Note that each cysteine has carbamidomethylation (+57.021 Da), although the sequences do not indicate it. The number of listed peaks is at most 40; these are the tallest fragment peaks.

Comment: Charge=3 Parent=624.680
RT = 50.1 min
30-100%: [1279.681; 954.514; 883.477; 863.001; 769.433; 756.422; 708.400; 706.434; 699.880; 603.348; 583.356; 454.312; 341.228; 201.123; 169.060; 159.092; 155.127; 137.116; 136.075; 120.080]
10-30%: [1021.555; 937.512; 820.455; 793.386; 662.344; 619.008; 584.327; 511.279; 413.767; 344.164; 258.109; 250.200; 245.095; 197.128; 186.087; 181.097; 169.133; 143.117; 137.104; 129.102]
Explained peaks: 137.116 y(1)-H2O, 155.127 y(1), 159.092 W immonium, 169.133 internal PV-CO, 181.097 b(2)-CH4SO, 186.087 internal AN, 197.128 internal PV, 201.123 internal LS, 245.095 b(2), 250.200 internal IK(+8), 341.228 y(3), 344.164 b(3), 454.312 y(4), 583.356 y(5), 603.348 precursor-CH4SO+++, 619.008 precursor-NH3+++, 699.880 y(12)-NH3++, 708.400 y(12)++, 756.422 y(13)-NH3++, 769.433 y(6), 863.001 y(15)++, 883.477 y(7), 954.514 y(8), 1279.681 y(11)
Putative IDs:
- M(ox)PVIK(+8)PDIANWELSVK(+8) (prob. 99%)
PTMs: oxidation on M1, a heavy SILAC label on K5 and a heavy SILAC label on K16; Chemical formula: C73[13C]12H138N16[15N]4O24S; Explained intensity: 72%; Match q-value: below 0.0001; Organism: Homo sapiens; Residues whose order the peaks leave open: P6-I8, S14-V15

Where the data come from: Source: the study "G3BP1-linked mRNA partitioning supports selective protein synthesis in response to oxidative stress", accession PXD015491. Material from Homo sapiens was analysed. The study asks how the stress granule nucleator G3BP1 partitions mRNAs and proteins under arsenite-induced oxidative stress in prostate cancer PC-3 cells. For proteomics, APEX proximity labelling compared heavy SILAC cells expressing APEX-G3BP1 with light SILAC cells expressing empty APEX vector, with or without arsenite. Biotinylated proteins were pulled down with streptavidin and the light and heavy samples were mixed per run. Sample details: strain: PC-3; material: cells; extract: streptavidin pull-down of APEX-biotinylated proteins; silac mix: light empty-vector APEX control and heavy APEX-G3BP1. Proteins were digested with trypsin. The fragmentation method was HCD, and the measurements were made on Orbitrap Fusion Lumos.